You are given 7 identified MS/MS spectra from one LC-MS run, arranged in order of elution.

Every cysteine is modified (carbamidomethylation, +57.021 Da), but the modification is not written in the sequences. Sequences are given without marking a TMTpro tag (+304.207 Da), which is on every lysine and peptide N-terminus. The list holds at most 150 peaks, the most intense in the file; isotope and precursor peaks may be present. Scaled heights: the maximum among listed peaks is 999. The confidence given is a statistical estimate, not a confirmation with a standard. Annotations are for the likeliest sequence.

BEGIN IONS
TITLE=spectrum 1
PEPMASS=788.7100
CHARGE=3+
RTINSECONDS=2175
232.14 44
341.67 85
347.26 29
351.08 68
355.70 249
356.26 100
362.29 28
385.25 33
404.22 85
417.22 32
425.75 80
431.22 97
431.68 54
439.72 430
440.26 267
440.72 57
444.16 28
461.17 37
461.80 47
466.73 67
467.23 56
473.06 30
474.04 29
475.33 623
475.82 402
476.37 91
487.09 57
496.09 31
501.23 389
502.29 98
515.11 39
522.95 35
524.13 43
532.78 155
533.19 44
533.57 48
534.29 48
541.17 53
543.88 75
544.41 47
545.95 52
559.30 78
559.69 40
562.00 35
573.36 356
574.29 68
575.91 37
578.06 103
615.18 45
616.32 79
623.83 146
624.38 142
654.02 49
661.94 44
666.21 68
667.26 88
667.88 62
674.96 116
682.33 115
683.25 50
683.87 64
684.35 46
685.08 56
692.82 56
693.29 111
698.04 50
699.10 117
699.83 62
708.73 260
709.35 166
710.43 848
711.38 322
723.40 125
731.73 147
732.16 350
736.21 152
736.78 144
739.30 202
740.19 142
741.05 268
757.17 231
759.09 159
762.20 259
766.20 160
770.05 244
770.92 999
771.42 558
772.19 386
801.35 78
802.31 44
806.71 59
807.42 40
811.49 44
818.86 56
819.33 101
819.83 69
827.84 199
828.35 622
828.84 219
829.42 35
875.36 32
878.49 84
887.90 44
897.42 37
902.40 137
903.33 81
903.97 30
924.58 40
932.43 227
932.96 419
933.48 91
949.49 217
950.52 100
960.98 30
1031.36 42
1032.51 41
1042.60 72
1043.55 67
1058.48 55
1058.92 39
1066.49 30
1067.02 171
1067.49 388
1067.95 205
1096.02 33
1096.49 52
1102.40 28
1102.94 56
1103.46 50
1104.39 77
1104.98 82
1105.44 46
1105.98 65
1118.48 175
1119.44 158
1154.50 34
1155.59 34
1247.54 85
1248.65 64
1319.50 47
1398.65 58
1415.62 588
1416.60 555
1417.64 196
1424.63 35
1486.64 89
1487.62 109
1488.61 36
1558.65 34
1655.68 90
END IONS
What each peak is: 232.14 is y2; 347.26 is y3; 355.70 is b4++; 362.29 is b1; 404.22 is b5++; 431.22 is a2; 439.72 is b6++; 444.16 is y4; 475.33 is b7++; 501.23 is y5; 502.29 is y5 isotope; 573.36 is b3; 574.29 is b3 isotope; 616.32 is y6; 623.83 is b10++; 667.26 is b11++; 693.29 is b4-NH3; 708.73 is y14++; 710.43 is b4; 711.38 is b4 isotope; 732.16 is b12++; 801.35 is y8; 802.31 is y8 isotope; 807.42 is b5; 828.35 is y17++; 878.49 is b6; 902.40 is y9; 903.33 is y9 isotope; 932.43 is b16++ or b7-NH3; 949.49 is b7; 950.52 is b7 isotope; 960.98 is b17++; 1031.36 is y10; 1067.49 is b19++; 1118.48 is y11; 1247.54 is y12; 1248.65 is y12 isotope; 1415.62 is y14; 1416.60 is y14 isotope; 1486.64 is y15
Proposed peptide: GPNHPAAPAESETGQDGPDGR - very high, 99%
Calculated monoisotopic mass: 2363.1063 Da
Mass error: +0.8 ppm

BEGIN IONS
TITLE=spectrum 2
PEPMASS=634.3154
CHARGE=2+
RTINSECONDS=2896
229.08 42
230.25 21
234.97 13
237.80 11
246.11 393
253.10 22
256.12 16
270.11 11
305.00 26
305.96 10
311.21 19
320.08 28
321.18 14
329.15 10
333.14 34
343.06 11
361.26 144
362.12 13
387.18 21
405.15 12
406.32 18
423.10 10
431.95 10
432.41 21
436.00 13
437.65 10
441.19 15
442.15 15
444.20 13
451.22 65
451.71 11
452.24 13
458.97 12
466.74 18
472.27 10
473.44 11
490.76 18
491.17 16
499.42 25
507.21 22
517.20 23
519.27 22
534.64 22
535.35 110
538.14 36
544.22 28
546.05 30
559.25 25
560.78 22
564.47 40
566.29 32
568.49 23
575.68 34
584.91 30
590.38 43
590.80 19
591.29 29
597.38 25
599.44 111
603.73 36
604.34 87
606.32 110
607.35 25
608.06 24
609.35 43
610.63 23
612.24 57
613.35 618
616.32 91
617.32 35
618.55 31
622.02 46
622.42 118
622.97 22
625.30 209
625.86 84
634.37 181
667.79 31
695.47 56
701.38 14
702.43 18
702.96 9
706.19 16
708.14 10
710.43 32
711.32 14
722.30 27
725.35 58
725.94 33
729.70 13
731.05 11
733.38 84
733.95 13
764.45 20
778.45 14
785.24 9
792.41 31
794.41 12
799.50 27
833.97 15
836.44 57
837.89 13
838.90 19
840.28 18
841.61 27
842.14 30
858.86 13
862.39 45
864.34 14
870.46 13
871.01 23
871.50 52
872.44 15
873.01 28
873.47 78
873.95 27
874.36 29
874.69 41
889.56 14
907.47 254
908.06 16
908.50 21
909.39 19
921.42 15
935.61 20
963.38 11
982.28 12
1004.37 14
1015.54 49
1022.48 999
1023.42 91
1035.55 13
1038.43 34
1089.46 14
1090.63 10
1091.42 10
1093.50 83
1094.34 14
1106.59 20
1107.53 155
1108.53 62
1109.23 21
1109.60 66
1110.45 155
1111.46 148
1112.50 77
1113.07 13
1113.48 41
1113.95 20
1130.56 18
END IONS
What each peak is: 246.11 is y2; 361.26 is y3; 362.12 is y3 isotope; 535.35 is b2; 606.32 is b3; 607.35 is b3 isotope; 625.30 is precursor-H2O++; 733.38 is y6; 792.41 is b4; 862.39 is y7; 907.47 is b5; 1022.48 is b6; 1023.42 is b6 isotope; 1093.50 is b7; 1094.34 is b7 isotope
Proposed peptide: TEAWDDAR - very high, 99%
Calculated monoisotopic mass: 1266.6165 Da
Mass error: -0.2 ppm

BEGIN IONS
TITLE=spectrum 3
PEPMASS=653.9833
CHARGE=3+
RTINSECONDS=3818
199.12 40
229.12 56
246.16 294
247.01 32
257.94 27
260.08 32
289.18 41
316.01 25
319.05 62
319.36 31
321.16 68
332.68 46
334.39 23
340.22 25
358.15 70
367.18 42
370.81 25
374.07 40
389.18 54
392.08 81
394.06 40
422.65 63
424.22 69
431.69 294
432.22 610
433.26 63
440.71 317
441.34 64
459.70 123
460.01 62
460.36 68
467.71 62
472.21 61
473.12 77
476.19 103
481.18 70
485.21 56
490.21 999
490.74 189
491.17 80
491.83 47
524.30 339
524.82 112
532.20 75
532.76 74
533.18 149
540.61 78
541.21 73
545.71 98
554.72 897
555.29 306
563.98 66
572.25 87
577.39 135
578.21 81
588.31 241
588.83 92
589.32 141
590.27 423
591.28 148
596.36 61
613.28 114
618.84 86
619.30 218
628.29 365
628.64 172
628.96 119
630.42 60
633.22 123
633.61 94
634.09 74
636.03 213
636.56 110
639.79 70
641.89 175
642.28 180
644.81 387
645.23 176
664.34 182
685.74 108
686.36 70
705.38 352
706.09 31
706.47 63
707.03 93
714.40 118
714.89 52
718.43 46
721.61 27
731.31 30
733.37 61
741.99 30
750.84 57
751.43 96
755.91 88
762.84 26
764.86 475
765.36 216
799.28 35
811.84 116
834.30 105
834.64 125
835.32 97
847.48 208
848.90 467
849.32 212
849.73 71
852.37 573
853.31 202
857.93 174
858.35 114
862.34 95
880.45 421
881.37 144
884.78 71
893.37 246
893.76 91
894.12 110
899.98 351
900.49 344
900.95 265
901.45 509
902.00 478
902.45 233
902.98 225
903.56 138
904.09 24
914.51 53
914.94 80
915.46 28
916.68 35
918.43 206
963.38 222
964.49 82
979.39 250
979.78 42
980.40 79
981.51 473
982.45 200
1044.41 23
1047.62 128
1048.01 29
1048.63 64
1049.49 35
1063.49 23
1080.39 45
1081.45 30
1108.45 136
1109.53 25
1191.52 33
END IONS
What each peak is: 229.12 is y2-NH3; 246.16 is y2; 432.22 is y3; 433.26 is y3 isotope; 490.21 is b7++; 533.18 is y4; 554.72 is b8++; 572.25 is y5-H2O; 577.39 is b3; 590.27 is y5; 591.28 is y5 isotope; 619.30 is b9-H2O++; 628.29 is b9++; 664.34 is b4; 685.74 is b10++; 705.38 is y6; 714.40 is b11++; 733.37 is b5-H2O; 751.43 is b5; 764.86 is b12++; 848.90 is b13-H2O++; 852.37 is y7; 853.31 is y7 isotope; 857.93 is b13++; 880.45 is b6; 881.37 is b6 isotope; 893.37 is b14++; 981.51 is y8; 982.45 is y8 isotope; 1108.45 is b8; 1109.53 is b8 isotope
Proposed peptide: SNASSEVEFDGTWAR - very high, 99%
Calculated monoisotopic mass: 1958.9295 Da
Mass error: -0.7 ppm

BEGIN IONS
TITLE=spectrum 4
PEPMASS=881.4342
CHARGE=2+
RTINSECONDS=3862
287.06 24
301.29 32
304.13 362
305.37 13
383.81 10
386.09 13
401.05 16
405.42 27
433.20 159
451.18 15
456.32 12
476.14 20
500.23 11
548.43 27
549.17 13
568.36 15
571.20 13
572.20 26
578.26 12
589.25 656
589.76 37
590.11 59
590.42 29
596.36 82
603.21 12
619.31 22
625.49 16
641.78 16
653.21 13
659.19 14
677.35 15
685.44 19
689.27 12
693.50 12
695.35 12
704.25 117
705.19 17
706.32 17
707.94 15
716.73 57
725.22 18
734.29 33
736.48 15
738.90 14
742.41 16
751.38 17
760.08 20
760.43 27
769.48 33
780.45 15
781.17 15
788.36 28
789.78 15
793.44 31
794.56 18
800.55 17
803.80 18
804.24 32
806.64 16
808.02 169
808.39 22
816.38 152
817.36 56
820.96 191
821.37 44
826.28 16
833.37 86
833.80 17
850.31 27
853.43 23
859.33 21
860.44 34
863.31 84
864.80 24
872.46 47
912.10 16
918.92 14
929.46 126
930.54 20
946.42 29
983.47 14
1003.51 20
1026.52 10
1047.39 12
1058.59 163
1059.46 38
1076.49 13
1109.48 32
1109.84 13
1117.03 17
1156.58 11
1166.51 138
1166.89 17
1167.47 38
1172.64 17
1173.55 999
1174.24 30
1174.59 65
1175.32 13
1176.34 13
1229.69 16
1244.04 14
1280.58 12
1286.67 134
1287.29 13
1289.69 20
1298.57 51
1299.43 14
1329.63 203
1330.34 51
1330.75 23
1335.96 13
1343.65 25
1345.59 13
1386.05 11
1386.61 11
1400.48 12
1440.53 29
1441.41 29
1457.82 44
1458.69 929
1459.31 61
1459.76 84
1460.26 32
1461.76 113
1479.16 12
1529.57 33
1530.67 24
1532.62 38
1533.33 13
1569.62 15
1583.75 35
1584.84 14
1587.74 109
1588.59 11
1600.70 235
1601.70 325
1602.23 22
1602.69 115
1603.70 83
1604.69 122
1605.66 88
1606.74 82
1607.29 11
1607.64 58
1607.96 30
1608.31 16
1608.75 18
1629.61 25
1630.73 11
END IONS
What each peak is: 287.06 is y2-NH3; 304.13 is y2; 433.20 is b1; 476.14 is y4; 572.20 is y5-NH3; 589.25 is y5; 596.36 is b2; 704.25 is y6; 705.19 is y6 isotope; 788.36 is a4; 816.38 is b4; 817.36 is b4 isotope; 833.37 is y7; 872.46 is precursor-H2O++; 929.46 is b5; 930.54 is b5 isotope; 946.42 is y8; 1058.59 is b6; 1059.46 is b6 isotope; 1109.48 is y9; 1166.51 is y10; 1173.55 is b7; 1286.67 is b8; 1329.63 is y11; 1343.65 is b9; 1458.69 is b10; 1587.74 is b11; 1588.59 is b11 isotope
Proposed peptide: QYGYIEDIGDER - very high, 99%
Calculated monoisotopic mass: 1760.8542 Da
Mass error: -0.2 ppm

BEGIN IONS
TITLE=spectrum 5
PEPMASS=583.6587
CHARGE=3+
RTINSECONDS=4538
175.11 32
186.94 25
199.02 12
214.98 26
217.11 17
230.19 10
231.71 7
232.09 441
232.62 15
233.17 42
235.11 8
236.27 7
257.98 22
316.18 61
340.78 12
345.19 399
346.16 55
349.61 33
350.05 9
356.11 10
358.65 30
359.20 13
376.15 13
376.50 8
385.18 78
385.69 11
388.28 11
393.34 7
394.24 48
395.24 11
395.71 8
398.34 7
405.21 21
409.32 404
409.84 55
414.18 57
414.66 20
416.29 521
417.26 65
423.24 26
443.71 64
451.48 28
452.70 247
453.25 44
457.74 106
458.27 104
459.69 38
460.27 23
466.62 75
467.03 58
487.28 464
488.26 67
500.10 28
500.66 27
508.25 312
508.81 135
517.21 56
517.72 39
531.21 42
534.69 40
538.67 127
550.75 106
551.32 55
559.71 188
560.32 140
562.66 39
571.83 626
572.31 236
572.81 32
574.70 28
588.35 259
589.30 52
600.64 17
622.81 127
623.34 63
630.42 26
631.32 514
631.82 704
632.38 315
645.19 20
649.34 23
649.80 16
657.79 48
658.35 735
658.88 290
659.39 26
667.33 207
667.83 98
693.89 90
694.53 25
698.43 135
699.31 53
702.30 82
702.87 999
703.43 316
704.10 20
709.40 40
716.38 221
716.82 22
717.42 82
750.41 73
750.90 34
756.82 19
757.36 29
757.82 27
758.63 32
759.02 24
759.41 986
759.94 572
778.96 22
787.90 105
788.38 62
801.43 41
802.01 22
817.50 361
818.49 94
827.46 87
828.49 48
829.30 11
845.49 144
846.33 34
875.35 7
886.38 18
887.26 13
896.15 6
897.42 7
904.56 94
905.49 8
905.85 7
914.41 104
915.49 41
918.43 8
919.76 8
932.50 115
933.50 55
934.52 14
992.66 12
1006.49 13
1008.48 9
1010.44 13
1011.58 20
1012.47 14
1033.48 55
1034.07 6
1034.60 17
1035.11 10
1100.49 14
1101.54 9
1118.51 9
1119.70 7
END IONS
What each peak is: 175.11 is y1; 232.09 is y2; 345.19 is y3; 358.65 is y7++; 416.29 is y4; 417.26 is y4 isotope; 423.24 is y8++; 452.70 is b6++; 457.74 is y9-H2O++; 487.28 is y5; 488.26 is y5 isotope; 508.25 is b7-H2O++; 550.75 is y10-H2O++; 559.71 is y10++; 560.32 is b3; 572.31 is b8-H2O++; 588.35 is y6; 589.30 is y6 isotope; 622.81 is b9-H2O++; 631.32 is b4; 631.82 is b9++; 658.35 is b10-H2O++; 667.33 is b10++; 693.89 is b11-H2O++; 698.43 is y7-H2O; 702.87 is b11++; 716.38 is y7; 759.41 is b12++; 787.90 is b13++; 817.50 is b5; 818.49 is b5 isotope; 827.46 is y8-H2O; 828.49 is y8-H2O isotope; 845.49 is y8; 846.33 is y8 isotope; 904.56 is b6; 905.49 is b6 isotope; 914.41 is y9-H2O; 915.49 is y9-H2O isotope; 932.50 is y9; 933.50 is y9 isotope; 1033.48 is b7
Proposed peptide: AALAWSEQTAALGR - very high, 99%
Calculated monoisotopic mass: 1747.9542 Da
Mass error: +0.1 ppm

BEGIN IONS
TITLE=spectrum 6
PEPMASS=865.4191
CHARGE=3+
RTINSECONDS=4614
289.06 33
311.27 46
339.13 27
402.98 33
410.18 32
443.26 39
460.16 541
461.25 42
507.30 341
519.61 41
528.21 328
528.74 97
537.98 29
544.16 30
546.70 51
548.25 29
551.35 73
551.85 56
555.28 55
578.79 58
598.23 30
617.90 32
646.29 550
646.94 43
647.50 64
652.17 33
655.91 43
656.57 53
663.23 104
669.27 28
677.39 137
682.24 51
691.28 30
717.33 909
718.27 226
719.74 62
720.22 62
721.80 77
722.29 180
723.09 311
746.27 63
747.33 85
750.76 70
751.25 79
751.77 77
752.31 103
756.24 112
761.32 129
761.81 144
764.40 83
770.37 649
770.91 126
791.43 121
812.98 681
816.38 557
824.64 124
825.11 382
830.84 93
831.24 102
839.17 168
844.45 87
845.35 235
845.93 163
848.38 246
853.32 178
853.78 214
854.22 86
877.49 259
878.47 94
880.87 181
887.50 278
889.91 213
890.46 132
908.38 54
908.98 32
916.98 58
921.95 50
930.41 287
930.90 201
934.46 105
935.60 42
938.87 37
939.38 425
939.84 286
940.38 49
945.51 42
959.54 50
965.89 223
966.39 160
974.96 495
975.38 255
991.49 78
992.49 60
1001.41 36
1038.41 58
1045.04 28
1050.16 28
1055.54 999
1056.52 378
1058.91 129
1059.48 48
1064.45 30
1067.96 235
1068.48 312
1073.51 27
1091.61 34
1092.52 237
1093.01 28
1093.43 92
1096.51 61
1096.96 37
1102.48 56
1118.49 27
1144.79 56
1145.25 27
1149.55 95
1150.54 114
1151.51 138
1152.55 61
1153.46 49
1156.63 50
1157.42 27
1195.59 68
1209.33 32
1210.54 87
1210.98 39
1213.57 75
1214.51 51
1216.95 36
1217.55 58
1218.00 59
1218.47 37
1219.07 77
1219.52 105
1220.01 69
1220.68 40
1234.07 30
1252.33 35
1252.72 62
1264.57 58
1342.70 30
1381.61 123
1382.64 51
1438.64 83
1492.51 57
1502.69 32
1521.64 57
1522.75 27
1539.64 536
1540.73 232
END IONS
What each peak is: 289.06 is y2; 460.16 is y4; 461.25 is y4 isotope; 528.21 is y10++; 548.25 is b2; 578.79 is y11++; 646.29 is y5; 677.39 is b3; 717.33 is y6; 718.27 is y6 isotope; 752.31 is y14++; 761.32 is b12-H2O++; 764.40 is b4; 770.37 is b12++; 816.38 is y7; 831.24 is y16++; 845.35 is b14-H2O++; 877.49 is b5; 878.47 is b5 isotope; 880.87 is b15-H2O++; 887.50 is y8; 889.91 is b15++; 930.41 is b16-H2O++; 934.46 is b6; 935.60 is b6 isotope; 939.38 is b16++; 959.54 is y19++; 974.96 is b17++; 991.49 is b7; 992.49 is b7 isotope; 1055.54 is y10; 1056.52 is y10 isotope; 1068.48 is b18++; 1092.52 is b8; 1096.51 is b19++; 1156.63 is y11; 1210.54 is b21++; 1213.57 is y12; 1214.51 is y12 isotope; 1252.72 is b9; 1342.70 is y13; 1381.61 is b10; 1382.64 is b10 isotope; 1438.64 is b11; 1502.69 is y14; 1521.64 is b12-H2O; 1522.75 is b12-H2O isotope; 1539.64 is b12; 1540.73 is b12 isotope
Proposed peptide: GWESLGGTCEGTPAAVAWGNNR - very high, 99%
Calculated monoisotopic mass: 2593.2304 Da
Mass error: +1.9 ppm

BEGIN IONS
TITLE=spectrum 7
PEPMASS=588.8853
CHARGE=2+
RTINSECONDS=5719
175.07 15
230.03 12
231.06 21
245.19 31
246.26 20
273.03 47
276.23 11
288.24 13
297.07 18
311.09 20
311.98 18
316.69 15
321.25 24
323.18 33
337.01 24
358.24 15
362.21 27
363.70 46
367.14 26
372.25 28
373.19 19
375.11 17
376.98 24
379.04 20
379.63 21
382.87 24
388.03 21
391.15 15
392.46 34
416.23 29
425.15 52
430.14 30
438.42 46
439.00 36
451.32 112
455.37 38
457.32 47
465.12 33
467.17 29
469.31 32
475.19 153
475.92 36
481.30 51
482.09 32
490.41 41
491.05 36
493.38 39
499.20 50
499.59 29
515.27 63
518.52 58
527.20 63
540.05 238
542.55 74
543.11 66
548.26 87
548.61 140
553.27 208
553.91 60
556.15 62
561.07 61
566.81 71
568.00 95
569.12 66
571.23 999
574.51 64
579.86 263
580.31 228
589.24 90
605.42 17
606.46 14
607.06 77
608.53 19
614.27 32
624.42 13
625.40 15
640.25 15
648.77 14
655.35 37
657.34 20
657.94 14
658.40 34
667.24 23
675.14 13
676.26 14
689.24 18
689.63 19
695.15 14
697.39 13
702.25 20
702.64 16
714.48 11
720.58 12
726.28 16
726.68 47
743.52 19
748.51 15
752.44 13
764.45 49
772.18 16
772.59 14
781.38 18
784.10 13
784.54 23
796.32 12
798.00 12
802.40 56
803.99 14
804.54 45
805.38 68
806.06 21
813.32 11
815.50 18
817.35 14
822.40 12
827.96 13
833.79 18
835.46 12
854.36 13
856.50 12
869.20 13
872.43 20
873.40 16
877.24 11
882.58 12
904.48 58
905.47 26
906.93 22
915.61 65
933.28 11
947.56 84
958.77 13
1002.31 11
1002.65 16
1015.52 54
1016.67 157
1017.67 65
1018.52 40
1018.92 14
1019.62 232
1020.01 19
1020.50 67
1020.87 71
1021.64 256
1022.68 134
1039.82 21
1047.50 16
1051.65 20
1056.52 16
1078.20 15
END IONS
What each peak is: 362.21 is b1; 457.32 is b2-H2O; 475.19 is b2; 571.23 is y5-H2O or b3-NH3; 579.86 is precursor-H2O++; 784.54 is b5-H2O; 802.40 is b5; 915.61 is b6
Proposed peptide: GLLTLLSR - high, 95%
Calculated monoisotopic mass: 1175.7562 Da
Mass error: -0.2 ppm

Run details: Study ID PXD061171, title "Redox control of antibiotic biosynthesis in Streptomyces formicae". The biological source of the sample is Streptomyces formicae. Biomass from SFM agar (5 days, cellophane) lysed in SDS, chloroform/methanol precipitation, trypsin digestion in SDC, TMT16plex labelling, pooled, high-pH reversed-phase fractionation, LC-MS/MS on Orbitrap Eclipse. Sample details: material: whole-cell biomass; medium: SFM agar; time: 5 days growth. Enzyme used for proteolysis: trypsin. Measured on Orbitrap Eclipse (CID). Low-resolution MS/MS; allow 0.5 m/z on fragment masses.